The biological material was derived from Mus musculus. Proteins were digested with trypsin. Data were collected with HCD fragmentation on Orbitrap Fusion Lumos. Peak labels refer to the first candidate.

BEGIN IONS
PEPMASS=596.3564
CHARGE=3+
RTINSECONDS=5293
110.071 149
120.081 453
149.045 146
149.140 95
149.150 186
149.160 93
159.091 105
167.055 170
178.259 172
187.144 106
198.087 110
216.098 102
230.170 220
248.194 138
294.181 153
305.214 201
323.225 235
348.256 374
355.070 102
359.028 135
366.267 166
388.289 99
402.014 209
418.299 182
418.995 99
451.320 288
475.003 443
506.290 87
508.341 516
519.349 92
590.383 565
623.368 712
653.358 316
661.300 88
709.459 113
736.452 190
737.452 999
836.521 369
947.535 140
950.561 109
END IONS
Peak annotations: 120.081 = immonium F, 198.087 = int. NT-H2O, 216.098 = int. NT, 305.214 = tag ion, 418.299 = b(1), 451.320 = y(1), 508.341 = y(2), 519.349 = b(2), 590.383 = b(3), 623.368 = y(3), 709.459 = a(4), 736.452 = y(4), 737.452 = b(4), 836.521 = b(5), 950.561 = b(6)
Candidate: [+304.2071]-LTAFVNTLN[+0.9840]GK[+304.2071]
Certainty: firm
Competing matches: nothing close
Mods: a TMTpro tag on the N-terminus, deamidation on N9 and a TMTpro tag on K11
Formula: C69[13C]14H137N15[15N]4O23
Error: -0.7 ppm
Matched intensity: 54%
Bonds covered: 10 of 10
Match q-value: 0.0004